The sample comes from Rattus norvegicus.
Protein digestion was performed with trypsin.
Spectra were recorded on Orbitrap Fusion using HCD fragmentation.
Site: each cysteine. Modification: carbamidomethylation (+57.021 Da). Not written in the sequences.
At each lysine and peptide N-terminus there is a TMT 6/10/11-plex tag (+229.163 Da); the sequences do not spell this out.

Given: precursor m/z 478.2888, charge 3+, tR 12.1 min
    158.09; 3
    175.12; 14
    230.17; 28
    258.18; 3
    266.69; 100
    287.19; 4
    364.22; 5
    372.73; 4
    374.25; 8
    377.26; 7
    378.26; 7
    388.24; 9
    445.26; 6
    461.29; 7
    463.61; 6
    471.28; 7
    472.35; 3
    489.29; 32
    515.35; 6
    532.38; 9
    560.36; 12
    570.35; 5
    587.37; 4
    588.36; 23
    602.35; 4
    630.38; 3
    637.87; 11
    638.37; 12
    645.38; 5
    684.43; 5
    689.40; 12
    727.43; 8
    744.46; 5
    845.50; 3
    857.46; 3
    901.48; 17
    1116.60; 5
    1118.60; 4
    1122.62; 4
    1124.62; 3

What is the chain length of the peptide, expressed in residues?
Length: 9 residues.

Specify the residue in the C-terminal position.
R, arginine.

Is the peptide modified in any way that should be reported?
No, there is none to report.

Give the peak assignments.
{"y1": 175.12, "y2": 532.38, "y2++": 266.69, "y4": 744.46, "y4++": 372.73, "y5": 845.50, "b1": 287.19, "b2": 388.24, "b3": 489.29, "b4": 588.36, "b5": 689.40, "b7": 901.48, "y1-NH3": 158.09, "y2-NH3": 515.35, "y2-NH3++": 258.18, "y3-NH3": 630.38, "y4-NH3": 727.43, "y4-NH3++": 364.22, "b3-H2O": 471.28, "b4-H2O": 570.35, "a3": 461.29, "a4": 560.36, "cleaved tag": 230.17}

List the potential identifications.
GTTVTPDKR
Certainty: 99%